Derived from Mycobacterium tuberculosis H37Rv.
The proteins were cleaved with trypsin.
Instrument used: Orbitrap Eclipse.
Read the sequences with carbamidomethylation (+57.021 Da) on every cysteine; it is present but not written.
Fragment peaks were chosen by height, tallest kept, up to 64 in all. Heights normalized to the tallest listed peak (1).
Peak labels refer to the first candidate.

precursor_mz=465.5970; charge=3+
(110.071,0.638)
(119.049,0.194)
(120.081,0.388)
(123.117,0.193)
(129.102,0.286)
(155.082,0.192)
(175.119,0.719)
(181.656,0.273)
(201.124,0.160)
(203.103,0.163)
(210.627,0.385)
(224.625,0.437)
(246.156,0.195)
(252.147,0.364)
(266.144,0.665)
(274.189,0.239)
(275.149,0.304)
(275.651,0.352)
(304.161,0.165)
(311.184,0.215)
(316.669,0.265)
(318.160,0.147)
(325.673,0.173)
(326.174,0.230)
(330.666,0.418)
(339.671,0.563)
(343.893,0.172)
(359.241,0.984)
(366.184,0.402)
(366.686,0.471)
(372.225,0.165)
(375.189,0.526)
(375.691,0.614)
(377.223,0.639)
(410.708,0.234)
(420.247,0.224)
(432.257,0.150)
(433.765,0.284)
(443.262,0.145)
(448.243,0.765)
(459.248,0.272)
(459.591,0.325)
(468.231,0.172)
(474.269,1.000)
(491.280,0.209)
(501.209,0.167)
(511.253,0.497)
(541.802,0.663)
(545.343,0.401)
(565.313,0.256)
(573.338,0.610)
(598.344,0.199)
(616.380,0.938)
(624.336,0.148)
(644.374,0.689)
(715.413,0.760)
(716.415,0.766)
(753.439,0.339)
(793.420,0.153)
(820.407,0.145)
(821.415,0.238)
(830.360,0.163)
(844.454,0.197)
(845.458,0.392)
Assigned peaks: 110.07 = imm H, 175.12 = y1, 304.16 = y2, 377.22 = y6²⁺, 432.26 = y3, 433.77 = y7²⁺, 459.59 = precursor-H2O³⁺, 491.28 = y8²⁺, 511.25 = b5-H2O, 541.80 = y9²⁺, 545.34 = y4, 598.34 = y10²⁺, 616.38 = y5, 624.34 = b6-H2O, 753.44 = y6
Best candidate: QALTDIHALKER
Est. probability: 99%
Modifications: none
Chemical formula: C60H103N19O19
Error: +1.0 ppm
Intensity explained: 27%
Bonds covered: 10 of 11
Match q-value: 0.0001
Protein match: Succinate dehydrogenase flavoprotein subunit (sdhA, O53370)
Location: 477-488
Species: Mycobacterium tuberculosis
Residues the ladder does not order: Q1-A2
Likely also present: RPGHTEAAVDLAR, charge 3, m/z 464.92; its peaks: 246.16 = y2, 311.18 = b3, 359.24 = y3, 448.24 = b4, 474.27 = y4, 573.34 = y5, 644.37 = y6, 715.41 = y7, 820.41 = b8, 844.45 = y8